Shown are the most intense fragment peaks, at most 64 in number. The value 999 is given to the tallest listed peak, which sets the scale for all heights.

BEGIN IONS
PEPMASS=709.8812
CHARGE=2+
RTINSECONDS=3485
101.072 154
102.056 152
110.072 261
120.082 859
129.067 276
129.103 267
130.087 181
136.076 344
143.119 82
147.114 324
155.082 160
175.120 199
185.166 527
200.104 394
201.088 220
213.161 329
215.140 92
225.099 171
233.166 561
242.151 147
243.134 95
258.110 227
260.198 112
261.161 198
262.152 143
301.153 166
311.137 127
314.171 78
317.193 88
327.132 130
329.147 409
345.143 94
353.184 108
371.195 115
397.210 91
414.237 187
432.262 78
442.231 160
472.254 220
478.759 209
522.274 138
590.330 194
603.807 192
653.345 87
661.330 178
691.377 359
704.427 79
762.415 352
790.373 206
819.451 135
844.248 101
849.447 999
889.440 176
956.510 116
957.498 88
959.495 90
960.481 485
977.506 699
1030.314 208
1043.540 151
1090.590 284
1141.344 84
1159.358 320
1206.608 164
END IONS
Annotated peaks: 147.114 = y1 +K, 260.198 = y2 +L, 704.427 = y6, 819.451 = y7 +D, 956.510 = y8 +H, 478.759 = y8++, 1043.540 = y9 +S, 522.274 = y9++, 1206.608 = y10 +Y, 603.807 = y10++, 653.345 = y11++ +V, 213.161 = b2 +IV, 129.103 = y1-H2O, 130.087 = y1-NH3, 185.166 = a2, 102.056 = immonium E, 110.072 = immonium H, 136.076 = immonium Y
Peptide matches:
* IVYSHDIETTLK - 0.99
Modified residues: none
Chemical formula: C64H103N15O21
Precursor error: +1.8 ppm
Explained intensity: 26%
Cleavages seen: 8 of 11
From protein: Reticulon-like protein (CAALFM_C404800WA, A0A1D8PM53)
Residues the ladder does not order: I7-T10
Likely also present: AGAELQSATSAAVSR, charge 2, m/z 709.87; its peaks: 129.067 = b2, 175.120 = y1, 200.104 = b3, 262.152 = y2, 329.147 = b4, 432.262 = y4, 442.231 = b5, 590.330 = y6, 691.377 = y7, 762.415 = y8, 849.447 = y9, 977.506 = y10, 1090.590 = y11

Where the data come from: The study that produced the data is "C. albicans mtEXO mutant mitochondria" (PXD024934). The biological material was derived from Candida albicans. The digestion used trypsin. Precursors were fragmented using HCD; instrument: LTQ Orbitrap Elite.